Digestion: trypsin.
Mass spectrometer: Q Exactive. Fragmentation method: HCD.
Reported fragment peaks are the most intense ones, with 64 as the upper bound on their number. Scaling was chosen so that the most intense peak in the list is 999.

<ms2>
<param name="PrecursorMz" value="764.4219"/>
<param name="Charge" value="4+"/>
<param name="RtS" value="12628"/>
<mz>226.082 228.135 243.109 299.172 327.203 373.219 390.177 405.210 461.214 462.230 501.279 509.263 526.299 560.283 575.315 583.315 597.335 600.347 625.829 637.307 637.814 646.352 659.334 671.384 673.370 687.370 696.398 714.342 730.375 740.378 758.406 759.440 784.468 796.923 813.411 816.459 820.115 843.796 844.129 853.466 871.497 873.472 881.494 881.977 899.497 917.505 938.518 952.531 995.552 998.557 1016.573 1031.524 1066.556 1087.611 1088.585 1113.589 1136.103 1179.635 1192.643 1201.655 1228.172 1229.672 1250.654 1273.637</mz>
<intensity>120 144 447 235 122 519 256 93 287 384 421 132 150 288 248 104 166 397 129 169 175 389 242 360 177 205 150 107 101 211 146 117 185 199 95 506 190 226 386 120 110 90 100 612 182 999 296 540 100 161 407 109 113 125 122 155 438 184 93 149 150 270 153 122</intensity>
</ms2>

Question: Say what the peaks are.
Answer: y3 373.22 | y4 501.28 | y5 600.35 | y6 671.38 | y7 784.47 | y8 899.50 | y9 998.56 | y10 1113.59 | y11 1250.65 | y11^2 625.83 | y13^2 740.38 | y14^2 796.92 | y15^2 853.47 | y16^2 881.98 | y17^2 938.52 | y22^2 1229.67 | y22^3 820.12 | y23^3 843.80 | y24^3 881.49 | y26^3 952.53 | b3 299.17 | b5 526.30 | b6 597.34 | b10 1066.56 | b11 1179.64 | b21^2 1136.10 | b22^2 1192.64 | b23^2 1228.17 | y5-17 583.32 | internal QV 228.14 | internal VNL 327.20 | y23^3 M+1 844.13

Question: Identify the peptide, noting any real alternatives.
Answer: AQVNLAPDKELLGLLTQHDVDIAVQPTR - 99%

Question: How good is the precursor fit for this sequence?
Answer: With a calculated m/z of 764.4200, the error comes to +2.5 ppm.